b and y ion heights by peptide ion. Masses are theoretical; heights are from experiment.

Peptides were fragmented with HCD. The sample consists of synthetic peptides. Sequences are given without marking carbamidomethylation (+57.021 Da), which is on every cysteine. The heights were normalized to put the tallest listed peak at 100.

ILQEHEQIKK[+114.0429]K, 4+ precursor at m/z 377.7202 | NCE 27
147.113=5 <y1>
227.175=5 <b2>
315.719=2 <y4^2+>
342.201=5 <y7^3+>
379.748=2 <y5^2+>
389.251=22 <y2>
427.902=13 <y9^3+>
444.269=9 <y6^2+>
454.589=9 <b10^3+>
465.597=100 <y10^3+>
512.799=44 <y7^2+>
517.346=19 <y3>
577.320=85 <y8^2+>
630.430=7 <y4>
641.349=50 <y9^2+>
758.488=7 <y5>
878.437=3 <b7>
887.531=12 <y6>

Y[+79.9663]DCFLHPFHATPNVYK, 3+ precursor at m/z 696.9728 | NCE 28
147.113=49 <y1>
310.176=46 <y2>
359.064=27 <b2>
409.245=11 <y3>
465.246=42 <y8^2+>
519.095=77 <b3>
538.780=5 <y9^2+>
587.306=100 <y10^2+>
620.340=50 <y5>
649.247=17 <b9^2+>
655.836=54 <y11^2+>
666.163=11 <b4>
684.765=6 <b10^2+>
712.378=44 <y12^2+>
721.388=37 <y6>
735.289=11 <b11^2+>
779.247=12 <b5>
785.912=45 <y13^2+>
792.425=52 <y7>
840.837=24 <b13^2+>
865.927=31 <y14^2+>
890.371=20 <b14^2+>
916.306=42 <b6>
923.441=13 <y15^2+>
1076.552=13 <y9>
1160.427=5 <b8>
1173.605=51 <y10>

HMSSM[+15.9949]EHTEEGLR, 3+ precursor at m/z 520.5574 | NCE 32
175.119=28 <y1>
269.107=81 <b2>
345.224=28 <y3>
356.139=4 <b3>
421.212=28 <y7^2+>
428.657=23 <b7^2+>
443.171=4 <b4>
474.267=32 <y4>
479.181=11 <b8^2+>
485.733=4 <y8^2+>
543.703=6 <b9^2+>
559.251=9 <y9^2+>
590.206=4 <b5>
602.767=17 <y10^2+>
603.310=51 <y5>
608.224=4 <b10^2+>
636.735=9 <b11^2+>
646.283=64 <y11^2+>
693.277=2 <b12^2+>
704.357=100 <y6>
711.803=51 <y12^2+>
719.249=19 <b6>
841.416=26 <y7>
970.459=11 <y8>